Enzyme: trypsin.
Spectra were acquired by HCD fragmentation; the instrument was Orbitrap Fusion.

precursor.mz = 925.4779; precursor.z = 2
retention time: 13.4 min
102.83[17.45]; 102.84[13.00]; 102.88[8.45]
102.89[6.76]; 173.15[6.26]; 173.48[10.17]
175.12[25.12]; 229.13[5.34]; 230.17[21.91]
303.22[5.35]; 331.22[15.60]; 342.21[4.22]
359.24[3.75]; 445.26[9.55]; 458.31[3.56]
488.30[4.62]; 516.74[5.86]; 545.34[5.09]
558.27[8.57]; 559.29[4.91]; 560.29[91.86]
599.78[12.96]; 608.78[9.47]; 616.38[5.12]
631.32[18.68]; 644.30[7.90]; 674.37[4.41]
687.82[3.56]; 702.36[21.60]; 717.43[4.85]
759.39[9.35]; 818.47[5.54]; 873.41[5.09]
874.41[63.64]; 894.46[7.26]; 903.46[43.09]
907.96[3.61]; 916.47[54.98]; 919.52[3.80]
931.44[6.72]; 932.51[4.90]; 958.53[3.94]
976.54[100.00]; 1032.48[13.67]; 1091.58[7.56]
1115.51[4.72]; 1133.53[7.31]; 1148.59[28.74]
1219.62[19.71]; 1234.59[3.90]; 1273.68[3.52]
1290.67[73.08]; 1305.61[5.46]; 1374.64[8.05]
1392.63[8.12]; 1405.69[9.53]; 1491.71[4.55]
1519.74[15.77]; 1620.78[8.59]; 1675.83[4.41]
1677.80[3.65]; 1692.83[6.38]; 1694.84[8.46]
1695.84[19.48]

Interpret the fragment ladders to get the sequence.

Precursor m/z 925.4779 at 2+ works out to 1848.941 Da neutral mass.

y ladder as read from the C-terminus, with water plus a proton (19.018) as the base:
y1 175.12: +156.10 = R
y3 359.24: +184.12 = tentatively A + L/I, order unknown
y4 458.31: +99.07 = V
y5 545.34: +87.03 = S
y6 616.38: +71.04 = A
y7 717.43: +101.05 = T
y8 818.47: +101.04 = T
y9 919.52: +101.05 = T
y10 976.54: +57.02 = G
y11 1091.58: +115.04 = D
y12 1148.59: +57.01 = G
y13 1219.62: +71.03 = A
y14 1290.67: +71.05 = A
y15 1405.69: +115.02 = D
y16 1519.74: +114.05 = N
Remainder from the last y ion to MH+: 330.21 = T with the terminal +229.16

b series from the N-terminal end, starting value H+ (1.007):
b1 331.22: +330.21 = T with the terminal +229.16
b2 445.26: +114.04 = N
b3 560.29: +115.03 = D
b4 631.32: +71.03 = A
b5 702.36: +71.04 = A
b6 759.39: +57.03 = G
b7 874.41: +115.02 = D
b8 931.44: +57.03 = G
b9 1032.48: +101.04 = T
b10 1133.53: +101.05 = T
b11 1234.59: +101.06 = T
b12 1305.61: +71.02 = A
b13 1392.63: +87.02 = S
b14 1491.71: +99.08 = V
b16 1675.83: +184.12 = tentatively A + L/I, order unknown
Spacing between the final b ion and MH+ minus water: 156.11 = R

These singly charged ions give only part of the sequence: [TMT6plex]-TNDAAGDGTTTASV[184.12 Da]R.

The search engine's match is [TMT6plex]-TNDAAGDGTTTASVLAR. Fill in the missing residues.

- LA: calculated 184.121, observed 184.12
Whole peptide: calculated 1848.938 Da, measured 1848.941.

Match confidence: 0.99
Peak identities:
| m/z | ion |
|---|---|
| 175.12 | y1 |
| 229.13 | y2-NH3 |
| 230.17 | cleaved tag |
| 303.22 | a1 |
| 331.22 | b1 |
| 342.21 | y3-NH3 |
| 359.24 | y3 |
| 445.26 | b2 |
| 458.31 | y4 |
| 545.34 | y5 |
| 560.29 | b3 |
| 616.38 | y6 |
| 631.32 | b4 |
| 674.37 | a5 |
| 702.36 | b5 |
| 717.43 | y7 |
| 759.39 | b6 |
| 818.47 | y8 |
| 874.41 | b7 |
| 916.47 | precursor-H2O++ |
| 919.52 | y9 |
| 931.44 | b8 |
| 958.53 | y10-H2O |
| 976.54 | y10 |
| 1032.48 | b9 |
| 1091.58 | y11 |
| 1115.51 | b10-H2O |
| 1133.53 | b10 |
| 1148.59 | y12 |
| 1219.62 | y13 |
| 1234.59 | b11 |
| 1290.67 | y14 |
| 1305.61 | b12 |
| 1374.64 | b13-H2O |
| 1392.63 | b13 |
| 1405.69 | y15 |
| 1491.71 | b14 |
| 1519.74 | y16 |
| 1675.83 | b16 |